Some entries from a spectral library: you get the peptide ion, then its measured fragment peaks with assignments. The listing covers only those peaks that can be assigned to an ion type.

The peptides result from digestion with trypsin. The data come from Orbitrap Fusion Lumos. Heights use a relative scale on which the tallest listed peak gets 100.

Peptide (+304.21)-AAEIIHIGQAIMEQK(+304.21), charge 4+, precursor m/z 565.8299
939.556, 7 <b6>
911.561, 1 <a6>
839.459, 8 <y4>
822.430, 2 <y4-NH3>
821.446, 1 <y4-H2O>
802.498, 38 <b5>
776.942, 5 <b12²⁺>
774.501, 1 <a5>
711.424, 29 <b11²⁺>
708.420, 17 <y3>
689.414, 20 <b4>
654.882, 100 <b10²⁺>
619.363, 77 <b9²⁺>
579.377, 24 <y2>
576.330, 10 <b3>
562.351, 16 <y2-NH3>
561.367, 4 <y2-H2O>
555.335, 19 <b8²⁺>
526.824, 24 <b7²⁺>
470.282, 55 <b6²⁺>
451.319, 47 <y1>
447.287, 1 <b2>
436.229, 2 <int(HIGQ)>
376.251, 2 <b1>
370.208, 2 <int(IGQA)>
346.201, 2 <y3-NH3²⁺>
345.708, 2 <y3-H2O²⁺>
305.214, 5 <whole tag>
299.170, 2 <int(IGQ)>
290.192, 3 <y2²⁺>
281.679, 8 <y2-NH3²⁺>
261.090, 6 <int(ME)>
251.150, 2 <int(IH)>
233.095, 4 <int(ME-CO)>
110.071, 11 <H immonium>
Match probability: 99%